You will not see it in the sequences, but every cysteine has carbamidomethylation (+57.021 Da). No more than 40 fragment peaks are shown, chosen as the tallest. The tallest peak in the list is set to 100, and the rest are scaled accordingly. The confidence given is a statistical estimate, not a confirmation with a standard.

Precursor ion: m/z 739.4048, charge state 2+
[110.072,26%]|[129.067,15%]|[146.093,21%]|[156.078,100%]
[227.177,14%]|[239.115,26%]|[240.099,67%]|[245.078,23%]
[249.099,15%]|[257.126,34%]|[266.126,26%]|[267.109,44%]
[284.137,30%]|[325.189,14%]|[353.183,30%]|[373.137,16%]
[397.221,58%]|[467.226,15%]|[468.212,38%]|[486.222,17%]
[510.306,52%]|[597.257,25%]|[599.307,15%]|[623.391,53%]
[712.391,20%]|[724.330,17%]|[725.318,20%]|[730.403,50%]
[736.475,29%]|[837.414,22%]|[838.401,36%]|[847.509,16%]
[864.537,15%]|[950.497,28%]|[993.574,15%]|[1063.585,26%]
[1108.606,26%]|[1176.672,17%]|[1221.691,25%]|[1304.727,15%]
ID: QQLDEQILLLQH (confident)
Modified residues: none | Precursor error: +0.9 ppm | Explained intensity: 91% | Cleavages seen: 10 of 11 | Protein: PALM2-AKAP2 fusion protein (PALM2AKAP2, Q9Y2D5) | Protein positions: 29-40 | Taxon: Homo sapiens | Residues the ladder does not order: none
Fragment assignments:
[110.072,26%] imm(H)|[129.067,15%] none|[146.093,21%] none|[156.078,100%] y1
[227.177,14%] int. IL|[239.115,26%] b2-H2O|[240.099,67%] b2-NH3|[245.078,23%] int. DE
[249.099,15%] none|[257.126,34%] b2|[266.126,26%] y2-H2O|[267.109,44%] y2-NH3
[284.137,30%] y2|[325.189,14%] none|[353.183,30%] b3-NH3|[373.137,16%] int. DEQ
[397.221,58%] y3|[467.226,15%] b4-H2O|[468.212,38%] b4-NH3|[486.222,17%] int. QLDE
[510.306,52%] y4|[597.257,25%] b5-NH3|[599.307,15%] none|[623.391,53%] y5
[712.391,20%] none|[724.330,17%] b6-H2O|[725.318,20%] b6-NH3|[730.403,50%] precursor-H2O²⁺
[736.475,29%] y6|[837.414,22%] b7-H2O|[838.401,36%] b7-NH3|[847.509,16%] y7-NH3
[864.537,15%] y7|[950.497,28%] b8-H2O|[993.574,15%] y8|[1063.585,26%] b9-H2O
[1108.606,26%] y9|[1176.672,17%] b10-H2O|[1221.691,25%] y10|[1304.727,15%] b11-H2O

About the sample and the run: Organism: Homo sapiens. Fragmentation | HCD.